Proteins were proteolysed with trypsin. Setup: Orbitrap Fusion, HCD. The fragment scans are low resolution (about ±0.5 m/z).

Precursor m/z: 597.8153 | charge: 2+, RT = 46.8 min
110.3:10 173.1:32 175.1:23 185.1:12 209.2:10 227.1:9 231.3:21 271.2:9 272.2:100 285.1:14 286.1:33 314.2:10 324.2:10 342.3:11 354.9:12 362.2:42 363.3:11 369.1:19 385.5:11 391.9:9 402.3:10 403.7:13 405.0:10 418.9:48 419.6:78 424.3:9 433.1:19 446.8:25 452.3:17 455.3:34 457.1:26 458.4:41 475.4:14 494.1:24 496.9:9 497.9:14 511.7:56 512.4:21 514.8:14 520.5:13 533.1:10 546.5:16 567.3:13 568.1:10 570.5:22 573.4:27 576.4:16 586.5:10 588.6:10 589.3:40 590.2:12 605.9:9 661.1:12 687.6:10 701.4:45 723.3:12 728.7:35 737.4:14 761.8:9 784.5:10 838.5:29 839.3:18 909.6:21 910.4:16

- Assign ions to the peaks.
  m/z 175.1: y_1
m/z 458.4: y_4
m/z 573.4: y_5
m/z 701.4: y_6
m/z 838.5: y_7
m/z 419.6: y_7++
m/z 909.6: y_8
m/z 455.3: y_8++
m/z 511.7: y_9++
m/z 173.1: b_1
m/z 286.1: b_2
m/z 494.1: b_4
m/z 737.4: b_6
m/z 271.2: y_2-NH3
m/z 839.3: y_7 isotope

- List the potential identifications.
  1) [Carbamyl]-EIAHQDIGLR (strong)

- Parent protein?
  Translation initiation factor IF-3 (infC, B7KV98), residues 131 to 140.

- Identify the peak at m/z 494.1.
  m/z 494.1 is due to b_4, that is, the first 4 residues (EIAH), charge 1+.